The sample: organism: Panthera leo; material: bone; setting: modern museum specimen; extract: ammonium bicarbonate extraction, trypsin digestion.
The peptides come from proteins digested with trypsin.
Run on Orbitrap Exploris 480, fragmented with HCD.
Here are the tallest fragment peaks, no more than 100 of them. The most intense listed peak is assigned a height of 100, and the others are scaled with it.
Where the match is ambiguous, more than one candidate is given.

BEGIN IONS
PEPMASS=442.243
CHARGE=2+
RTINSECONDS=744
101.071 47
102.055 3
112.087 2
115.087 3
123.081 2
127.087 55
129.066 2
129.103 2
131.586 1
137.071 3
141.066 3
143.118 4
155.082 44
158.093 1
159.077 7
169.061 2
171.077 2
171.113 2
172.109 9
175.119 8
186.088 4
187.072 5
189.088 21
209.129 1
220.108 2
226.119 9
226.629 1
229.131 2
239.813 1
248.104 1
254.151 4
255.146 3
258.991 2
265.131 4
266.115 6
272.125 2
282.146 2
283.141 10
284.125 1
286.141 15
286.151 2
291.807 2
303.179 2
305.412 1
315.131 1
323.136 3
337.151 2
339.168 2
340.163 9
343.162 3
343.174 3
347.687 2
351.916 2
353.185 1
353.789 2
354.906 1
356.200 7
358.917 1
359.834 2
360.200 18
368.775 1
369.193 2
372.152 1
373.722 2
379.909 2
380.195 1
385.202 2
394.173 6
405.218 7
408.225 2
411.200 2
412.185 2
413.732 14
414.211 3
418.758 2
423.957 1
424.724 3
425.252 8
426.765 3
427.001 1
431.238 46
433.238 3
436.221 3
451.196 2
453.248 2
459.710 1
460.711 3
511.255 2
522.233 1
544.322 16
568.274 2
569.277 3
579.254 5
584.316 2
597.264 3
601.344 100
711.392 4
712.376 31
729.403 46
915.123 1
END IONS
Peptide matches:
- GPQGIAGQR [0.50]
- GPQGLAGQR [0.50]
Precursor neutral mass: 882.471 Da
Explained peaks (top candidate): 601.344 -> y6 | 127.087 -> a2 | 101.071 -> Q immonium | 729.403 -> y7 | 431.238 -> y4 | 155.082 -> b2 | 712.376 -> y7-NH3 | 360.200 -> y3 | 544.322 -> y5 | 413.732 -> y8++ | 283.141 -> b3 | 340.163 -> b4 | 226.119 -> internal PQ | 425.252 -> a5 | 175.119 -> y1 | 405.218 -> y8-NH3++ | 266.115 -> b3-NH3 | 186.088 -> internal QG | 265.131 -> b3-H2O | 143.118 -> internal GI-CO | 343.174 -> y3-NH3 | 433.238 -> parent-H2O++ | 414.211 -> y4-NH3 | 323.136 -> b4-NH3 | 137.071 -> b2-H2O | 255.146 -> a3 | 436.221 -> b5-NH3 | 286.151 -> y2-NH3 | 112.087 -> R-NH3 immonium | 584.316 -> y6-NH3 | 129.066 -> internal AG | 453.248 -> b5 | 171.113 -> internal GI | 303.179 -> y2 | 158.093 -> y1-NH3